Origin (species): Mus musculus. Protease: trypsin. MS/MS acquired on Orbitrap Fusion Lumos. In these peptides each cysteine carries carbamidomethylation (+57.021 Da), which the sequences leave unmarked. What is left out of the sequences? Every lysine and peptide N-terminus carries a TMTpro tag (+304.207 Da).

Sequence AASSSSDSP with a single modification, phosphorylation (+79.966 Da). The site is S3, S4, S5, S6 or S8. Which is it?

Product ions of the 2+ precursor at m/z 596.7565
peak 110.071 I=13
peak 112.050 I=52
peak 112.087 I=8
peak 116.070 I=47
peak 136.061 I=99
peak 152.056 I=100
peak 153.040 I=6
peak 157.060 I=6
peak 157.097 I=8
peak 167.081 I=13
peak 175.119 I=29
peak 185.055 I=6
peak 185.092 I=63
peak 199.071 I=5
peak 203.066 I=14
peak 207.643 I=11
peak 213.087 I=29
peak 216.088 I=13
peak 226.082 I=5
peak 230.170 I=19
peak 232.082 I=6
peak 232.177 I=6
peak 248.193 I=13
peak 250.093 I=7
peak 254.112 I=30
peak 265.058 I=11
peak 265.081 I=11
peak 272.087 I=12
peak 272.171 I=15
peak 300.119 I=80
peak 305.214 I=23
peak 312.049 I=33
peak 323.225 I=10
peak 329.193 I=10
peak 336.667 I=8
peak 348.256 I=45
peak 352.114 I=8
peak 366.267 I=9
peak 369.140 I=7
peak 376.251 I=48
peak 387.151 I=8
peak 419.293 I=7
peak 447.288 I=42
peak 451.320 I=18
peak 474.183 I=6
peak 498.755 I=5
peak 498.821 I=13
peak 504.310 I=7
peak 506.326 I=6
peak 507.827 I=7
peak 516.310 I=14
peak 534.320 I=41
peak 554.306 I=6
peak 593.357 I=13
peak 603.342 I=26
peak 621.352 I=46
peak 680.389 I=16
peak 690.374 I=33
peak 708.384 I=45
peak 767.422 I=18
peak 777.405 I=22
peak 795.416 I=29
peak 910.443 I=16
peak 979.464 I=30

A fit to b6 at 795.416 and b7 at 910.443 is obtained with S8 and not with S6. When tested against b5 at 708.384, b6 at 795.416 and b7 at 910.443, the placement at S8 holds and the placement at S5 does not. Looking at b4 at 621.352, b5 at 708.384 and b6 at 795.416, the match is with S8, not with S4. Site = S8; peptide = AASSSSDS(ph)P.

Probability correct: 99%
Assignments:
ion	m/z
y1	116.070
SD-H2O internal	185.055
y2-H3PO4	185.092
SD internal	203.066
y2-H2O	265.058
y3-H3PO4	300.119
tag ion	305.214
a1	348.256
b1	376.251
y4-H3PO4	387.151
a2	419.293
b2	447.288
y5-H3PO4	474.183
a3	506.326
b3-H2O	516.310
b3	534.320
a4	593.357
b4-H2O	603.342
b4	621.352
a5	680.389
b5-H2O	690.374
b5	708.384
a6	767.422
b6-H2O	777.405
b6	795.416
b7	910.443
b8-H3PO4	979.464